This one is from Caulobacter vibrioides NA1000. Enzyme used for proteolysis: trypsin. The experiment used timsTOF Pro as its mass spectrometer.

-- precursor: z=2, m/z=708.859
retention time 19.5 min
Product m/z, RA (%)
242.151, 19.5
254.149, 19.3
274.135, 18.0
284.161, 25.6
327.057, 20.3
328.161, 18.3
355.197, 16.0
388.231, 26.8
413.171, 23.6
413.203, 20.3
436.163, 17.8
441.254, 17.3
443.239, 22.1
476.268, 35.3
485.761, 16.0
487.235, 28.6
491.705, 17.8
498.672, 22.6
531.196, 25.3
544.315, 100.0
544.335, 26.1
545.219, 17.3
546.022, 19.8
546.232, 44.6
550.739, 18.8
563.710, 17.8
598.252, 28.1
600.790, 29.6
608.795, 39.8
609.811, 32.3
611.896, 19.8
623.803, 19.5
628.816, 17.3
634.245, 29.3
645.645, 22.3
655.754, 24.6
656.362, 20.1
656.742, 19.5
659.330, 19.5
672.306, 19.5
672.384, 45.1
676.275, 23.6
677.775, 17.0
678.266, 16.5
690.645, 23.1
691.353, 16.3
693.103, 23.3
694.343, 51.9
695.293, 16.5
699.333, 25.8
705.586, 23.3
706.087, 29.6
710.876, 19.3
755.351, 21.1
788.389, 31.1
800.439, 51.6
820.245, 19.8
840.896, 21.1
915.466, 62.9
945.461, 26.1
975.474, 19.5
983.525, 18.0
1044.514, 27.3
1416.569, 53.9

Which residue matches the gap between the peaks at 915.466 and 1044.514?
The spacing of 129.048 matches glutamate (E), whose residue mass is 129.043.

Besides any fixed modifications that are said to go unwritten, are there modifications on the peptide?
None.

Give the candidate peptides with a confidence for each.
VTTAEDGAQGVAAAR
Certainty: almost certain, 99%

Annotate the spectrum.
* 544.315 = y(6)
* 915.466 = y(10)
* 800.439 = y(9)
* 672.384 = y(7)
* 608.795 = y(13) 2+
* 1044.514 = y(11)
* 388.231 = y(4)
* 284.161 = b(3)-H2O
* 242.151 = internal VAA
* 659.330 = y(14) 2+
* 355.197 = b(4)-H2O